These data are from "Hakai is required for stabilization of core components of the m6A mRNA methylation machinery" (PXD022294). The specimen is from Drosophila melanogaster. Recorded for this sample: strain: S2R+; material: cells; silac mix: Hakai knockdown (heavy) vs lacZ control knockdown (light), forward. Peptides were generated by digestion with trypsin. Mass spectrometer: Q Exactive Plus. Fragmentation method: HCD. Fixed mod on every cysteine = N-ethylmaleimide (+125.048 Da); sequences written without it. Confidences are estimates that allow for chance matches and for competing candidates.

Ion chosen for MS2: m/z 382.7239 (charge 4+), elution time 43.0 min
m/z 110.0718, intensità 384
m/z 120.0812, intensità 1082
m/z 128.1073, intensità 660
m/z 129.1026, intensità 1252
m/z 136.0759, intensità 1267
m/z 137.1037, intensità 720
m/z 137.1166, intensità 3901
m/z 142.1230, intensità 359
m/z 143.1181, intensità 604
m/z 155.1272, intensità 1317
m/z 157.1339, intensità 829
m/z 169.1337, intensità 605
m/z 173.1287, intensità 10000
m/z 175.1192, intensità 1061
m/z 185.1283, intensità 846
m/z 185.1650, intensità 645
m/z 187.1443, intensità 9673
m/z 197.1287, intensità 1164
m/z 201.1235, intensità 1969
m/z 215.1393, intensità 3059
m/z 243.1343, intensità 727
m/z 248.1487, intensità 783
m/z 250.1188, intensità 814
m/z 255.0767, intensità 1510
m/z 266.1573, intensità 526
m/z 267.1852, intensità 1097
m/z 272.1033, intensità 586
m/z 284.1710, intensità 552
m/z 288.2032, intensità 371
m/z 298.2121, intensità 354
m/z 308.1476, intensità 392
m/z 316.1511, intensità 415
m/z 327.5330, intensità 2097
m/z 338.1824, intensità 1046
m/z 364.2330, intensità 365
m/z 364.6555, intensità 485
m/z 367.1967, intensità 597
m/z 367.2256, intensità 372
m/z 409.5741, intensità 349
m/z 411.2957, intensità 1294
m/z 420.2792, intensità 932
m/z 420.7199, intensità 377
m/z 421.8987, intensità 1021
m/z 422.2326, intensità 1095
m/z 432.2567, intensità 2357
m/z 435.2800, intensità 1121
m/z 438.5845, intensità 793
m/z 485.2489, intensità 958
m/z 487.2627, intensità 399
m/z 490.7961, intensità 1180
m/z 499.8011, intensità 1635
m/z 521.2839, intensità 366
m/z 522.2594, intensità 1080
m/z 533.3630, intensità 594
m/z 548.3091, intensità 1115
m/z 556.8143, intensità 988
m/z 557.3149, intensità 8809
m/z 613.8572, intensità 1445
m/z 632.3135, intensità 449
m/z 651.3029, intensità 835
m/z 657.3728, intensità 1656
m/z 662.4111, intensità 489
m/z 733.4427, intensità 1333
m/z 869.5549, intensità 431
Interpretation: TLSIDEK[+8.0142]AEIK[+8.0142]EK[+8.0142] (almost certain, 99%)
Mods: a heavy SILAC label on K7, a heavy SILAC label on K11 and a heavy SILAC label on K13
Formula: C47[13C]18H114N10[15N]6O24
Error: +3.1 ppm
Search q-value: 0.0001
Stretches of unproven order: T1-L2
Fragment ions:
* 155.1272 = y1
* 284.1710 = y2
* 420.2792 = y3
* 533.3630 = y4
* 267.1852 = y4++
* 662.4111 = y5
* 733.4427 = y6
* 367.2256 = y6++
* 869.5549 = y7
* 435.2800 = y7++
* 499.8011 = y8++
* 557.3149 = y9++
* 613.8572 = y10++
* 409.5741 = y10+++
* 657.3728 = y11++
* 438.5845 = y11+++
* 215.1393 = b2
* 137.1166 = y1-H2O
* 266.1573 = y2-H2O
* 490.7961 = y8-H2O++
* 548.3091 = y9-H2O++
* 197.1287 = b2-H2O
* 187.1443 = a2
* 173.1287 = int. LS-CO
* 201.1235 = int. LS
* 243.1343 = int. EI
* 316.1511 = int. SID